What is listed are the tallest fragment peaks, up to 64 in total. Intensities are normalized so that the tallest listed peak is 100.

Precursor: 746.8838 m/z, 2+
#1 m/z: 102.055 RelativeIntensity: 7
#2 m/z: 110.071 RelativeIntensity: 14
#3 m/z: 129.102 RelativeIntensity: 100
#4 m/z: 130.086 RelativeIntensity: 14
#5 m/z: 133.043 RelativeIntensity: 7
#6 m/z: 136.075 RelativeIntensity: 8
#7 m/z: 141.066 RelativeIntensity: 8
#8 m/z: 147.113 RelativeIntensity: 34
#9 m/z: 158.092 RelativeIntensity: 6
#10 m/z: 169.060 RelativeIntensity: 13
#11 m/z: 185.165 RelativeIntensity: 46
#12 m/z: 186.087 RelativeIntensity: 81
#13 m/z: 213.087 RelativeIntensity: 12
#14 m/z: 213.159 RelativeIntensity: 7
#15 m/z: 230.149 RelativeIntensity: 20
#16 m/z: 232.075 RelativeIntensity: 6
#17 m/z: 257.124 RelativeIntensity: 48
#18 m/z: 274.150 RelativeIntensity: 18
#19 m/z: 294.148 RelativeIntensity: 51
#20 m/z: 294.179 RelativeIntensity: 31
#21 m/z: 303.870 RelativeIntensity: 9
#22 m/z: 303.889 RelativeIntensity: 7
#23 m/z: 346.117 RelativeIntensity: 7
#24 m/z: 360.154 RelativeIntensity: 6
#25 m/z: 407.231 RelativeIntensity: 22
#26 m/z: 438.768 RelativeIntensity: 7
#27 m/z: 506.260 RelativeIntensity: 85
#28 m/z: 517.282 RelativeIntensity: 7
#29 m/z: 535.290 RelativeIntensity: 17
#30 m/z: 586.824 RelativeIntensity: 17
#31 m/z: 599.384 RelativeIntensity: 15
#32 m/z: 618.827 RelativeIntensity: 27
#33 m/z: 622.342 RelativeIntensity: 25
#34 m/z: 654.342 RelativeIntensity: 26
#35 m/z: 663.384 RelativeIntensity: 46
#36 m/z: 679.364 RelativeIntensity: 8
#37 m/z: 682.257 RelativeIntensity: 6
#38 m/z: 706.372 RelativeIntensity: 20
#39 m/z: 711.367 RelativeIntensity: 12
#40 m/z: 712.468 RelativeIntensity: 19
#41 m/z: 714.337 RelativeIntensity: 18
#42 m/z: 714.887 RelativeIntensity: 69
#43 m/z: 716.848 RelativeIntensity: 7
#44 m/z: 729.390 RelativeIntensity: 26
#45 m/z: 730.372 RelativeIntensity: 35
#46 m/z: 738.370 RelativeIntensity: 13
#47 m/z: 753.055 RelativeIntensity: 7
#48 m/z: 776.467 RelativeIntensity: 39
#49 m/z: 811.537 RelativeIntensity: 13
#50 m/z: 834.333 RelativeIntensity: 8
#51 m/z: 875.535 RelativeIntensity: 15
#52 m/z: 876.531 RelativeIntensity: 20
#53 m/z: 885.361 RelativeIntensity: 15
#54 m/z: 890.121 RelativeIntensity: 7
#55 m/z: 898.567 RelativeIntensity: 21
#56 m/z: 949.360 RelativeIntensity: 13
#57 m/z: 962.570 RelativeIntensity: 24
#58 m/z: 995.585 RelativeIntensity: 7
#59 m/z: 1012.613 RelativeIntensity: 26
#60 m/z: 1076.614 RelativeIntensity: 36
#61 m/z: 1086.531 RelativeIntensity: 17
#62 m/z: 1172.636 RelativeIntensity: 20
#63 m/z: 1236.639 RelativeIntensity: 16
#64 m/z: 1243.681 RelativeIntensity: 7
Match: ANAC(+57.02)NSVIKQLM(+15.99)K
Confidence: almost certain
Lower-ranked matches: none found
PTMs: carbamidomethylation on C4 and oxidation on M12 | Elemental formula: C61H109N19O20S2 | Precursor error: -0.5 ppm | Matched intensity: 71% | Bond coverage: 12 of 12 | Protein match: Sarcoplasmic/endoplasmic reticulum calcium ATPase 2 (ATP2A2, P16615) | Position in protein: 468-480 | Organism: Homo sapiens | Precursor neutral mass: 1491.753 Da | Order taken from the database: none
Peak labels:
#1 m/z: 102.055 RelativeIntensity: 7 annotation: ?
#2 m/z: 110.071 RelativeIntensity: 14 annotation: ?
#3 m/z: 129.102 RelativeIntensity: 100 annotation: y1-H2O
#4 m/z: 130.086 RelativeIntensity: 14 annotation: y1-NH3
#5 m/z: 133.043 RelativeIntensity: 7 annotation: immonium C(cam)
#6 m/z: 136.075 RelativeIntensity: 8 annotation: ?
#7 m/z: 141.066 RelativeIntensity: 8 annotation: ?
#8 m/z: 147.113 RelativeIntensity: 34 annotation: y1
#9 m/z: 158.092 RelativeIntensity: 6 annotation: a2
#10 m/z: 169.060 RelativeIntensity: 13 annotation: b2-NH3
#11 m/z: 185.165 RelativeIntensity: 46 annotation: VI-CO internal
#12 m/z: 186.087 RelativeIntensity: 81 annotation: b2
#13 m/z: 213.087 RelativeIntensity: 12 annotation: ?
#14 m/z: 213.159 RelativeIntensity: 7 annotation: VI internal
#15 m/z: 230.149 RelativeIntensity: 20 annotation: y2-CH4SO
#16 m/z: 232.075 RelativeIntensity: 6 annotation: AC(+57.02) internal
#17 m/z: 257.124 RelativeIntensity: 48 annotation: b3
#18 m/z: 274.150 RelativeIntensity: 18 annotation: ?
#19 m/z: 294.148 RelativeIntensity: 51 annotation: y2
#20 m/z: 294.179 RelativeIntensity: 31 annotation: ?
#21 m/z: 303.870 RelativeIntensity: 9 annotation: ?
#22 m/z: 303.889 RelativeIntensity: 7 annotation: ?
#23 m/z: 346.117 RelativeIntensity: 7 annotation: NAC(+57.02) internal
#24 m/z: 360.154 RelativeIntensity: 6 annotation: ?
#25 m/z: 407.231 RelativeIntensity: 22 annotation: y3
#26 m/z: 438.768 RelativeIntensity: 7 annotation: ?
#27 m/z: 506.260 RelativeIntensity: 85 annotation: ?
#28 m/z: 517.282 RelativeIntensity: 7 annotation: y4-H2O
#29 m/z: 535.290 RelativeIntensity: 17 annotation: y4
#30 m/z: 586.824 RelativeIntensity: 17 annotation: y10-CH4SO 2+
#31 m/z: 599.384 RelativeIntensity: 15 annotation: y5-CH4SO
#32 m/z: 618.827 RelativeIntensity: 27 annotation: y10 2+
#33 m/z: 622.342 RelativeIntensity: 25 annotation: y11-CH4SO 2+
#34 m/z: 654.342 RelativeIntensity: 26 annotation: y11 2+
#35 m/z: 663.384 RelativeIntensity: 46 annotation: y5
#36 m/z: 679.364 RelativeIntensity: 8 annotation: y12-CH4SO 2+
#37 m/z: 682.257 RelativeIntensity: 6 annotation: ?
#38 m/z: 706.372 RelativeIntensity: 20 annotation: ?
#39 m/z: 711.367 RelativeIntensity: 12 annotation: y12 2+
#40 m/z: 712.468 RelativeIntensity: 19 annotation: y6-CH4SO
#41 m/z: 714.337 RelativeIntensity: 18 annotation: ?
#42 m/z: 714.887 RelativeIntensity: 69 annotation: p-CH4SO 2+
#43 m/z: 716.848 RelativeIntensity: 7 annotation: ?
#44 m/z: 729.390 RelativeIntensity: 26 annotation: ?
#45 m/z: 730.372 RelativeIntensity: 35 annotation: ?
#46 m/z: 738.370 RelativeIntensity: 13 annotation: p-NH3 2+
#47 m/z: 753.055 RelativeIntensity: 7 annotation: ?
#48 m/z: 776.467 RelativeIntensity: 39 annotation: y6
#49 m/z: 811.537 RelativeIntensity: 13 annotation: y7-CH4SO
#50 m/z: 834.333 RelativeIntensity: 8 annotation: ?
#51 m/z: 875.535 RelativeIntensity: 15 annotation: y7
#52 m/z: 876.531 RelativeIntensity: 20 annotation: ?
#53 m/z: 885.361 RelativeIntensity: 15 annotation: ?
#54 m/z: 890.121 RelativeIntensity: 7 annotation: ?
#55 m/z: 898.567 RelativeIntensity: 21 annotation: y8-CH4SO
#56 m/z: 949.360 RelativeIntensity: 13 annotation: ?
#57 m/z: 962.570 RelativeIntensity: 24 annotation: y8
#58 m/z: 995.585 RelativeIntensity: 7 annotation: ?
#59 m/z: 1012.613 RelativeIntensity: 26 annotation: y9-CH4SO
#60 m/z: 1076.614 RelativeIntensity: 36 annotation: y9
#61 m/z: 1086.531 RelativeIntensity: 17 annotation: b10
#62 m/z: 1172.636 RelativeIntensity: 20 annotation: y10-CH4SO
#63 m/z: 1236.639 RelativeIntensity: 16 annotation: y10
#64 m/z: 1243.681 RelativeIntensity: 7 annotation: y11-CH4SO

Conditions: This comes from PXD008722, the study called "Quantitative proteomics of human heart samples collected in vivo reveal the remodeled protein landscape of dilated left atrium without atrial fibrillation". Sample source (organism): Homo sapiens. Sample details: material: right atrium biopsy; clinical group: mitral valve regurgitation; fraction: 5. Proteolysis: trypsin. The peptide ions were fragmented by HCD; the mass spectrometer was Q Exactive.